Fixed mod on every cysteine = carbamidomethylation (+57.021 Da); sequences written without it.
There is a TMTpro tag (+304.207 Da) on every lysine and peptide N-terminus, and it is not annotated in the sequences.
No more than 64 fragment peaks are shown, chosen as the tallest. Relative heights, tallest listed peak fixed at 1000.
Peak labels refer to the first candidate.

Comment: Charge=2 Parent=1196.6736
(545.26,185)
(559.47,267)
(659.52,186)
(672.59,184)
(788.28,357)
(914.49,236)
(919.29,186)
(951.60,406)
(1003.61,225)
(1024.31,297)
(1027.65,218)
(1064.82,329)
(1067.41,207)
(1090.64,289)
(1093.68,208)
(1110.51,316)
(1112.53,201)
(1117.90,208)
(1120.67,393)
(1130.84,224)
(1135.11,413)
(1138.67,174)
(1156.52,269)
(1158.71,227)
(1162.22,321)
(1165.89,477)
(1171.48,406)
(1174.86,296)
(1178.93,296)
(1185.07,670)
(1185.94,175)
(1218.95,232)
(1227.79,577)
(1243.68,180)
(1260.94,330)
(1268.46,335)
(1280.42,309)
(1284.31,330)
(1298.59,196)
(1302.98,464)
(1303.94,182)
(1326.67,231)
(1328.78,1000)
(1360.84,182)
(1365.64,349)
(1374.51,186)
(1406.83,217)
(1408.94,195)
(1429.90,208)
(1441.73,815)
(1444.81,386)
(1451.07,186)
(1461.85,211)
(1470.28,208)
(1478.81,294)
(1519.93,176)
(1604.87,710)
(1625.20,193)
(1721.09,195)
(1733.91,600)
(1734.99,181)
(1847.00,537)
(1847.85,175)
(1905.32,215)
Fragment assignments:
559.47 y6+
672.59 y7+
914.49 y9+
1027.65 y10+
1156.52 y11+
1227.79 y12+
1328.78 y13+
1441.73 y14+
1604.87 y15+
1733.91 y16+
1847.00 y17+
659.52 b4+
788.28 b5+
951.60 b6+
1064.82 b7+
1165.89 b8+
1365.64 b10+
1478.81 b11+
1721.09 b13+
1905.32 b15+
1138.67 y11-H2O+
1734.99 y16+ M+1
1847.85 y17+ M+1
Best candidate: AAVLEYLTAEILELAGNAAR (99%)
Modifications: only the fixed ones
Elemental formula: C101[13C]7H179N25[15N]2O33
Precursor error: -0.3 ppm
Intensity explained: 45%
Precursor neutral mass: 2391.333 Da
Termini: one end was not made by the enzyme
Stretches of unproven order: A1-V3, L12-E13, G16-R20

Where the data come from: Species sampled: Mus musculus. Recorded for this sample: material: liver; mixed channels: liver from 8 mouse strains (129S1/SvImJ, A/J, C57BL/6J, CAST/EiJ, NOD/ShiLtJ, NZO/HlLtJ, PWK/PhJ, WSB/EiJ). Proteolysis was carried out with trypsin. Peptides were fragmented with CID and the spectra were recorded on Orbitrap Eclipse. Fragments were measured at unit resolution, so match them within 0.5 m/z.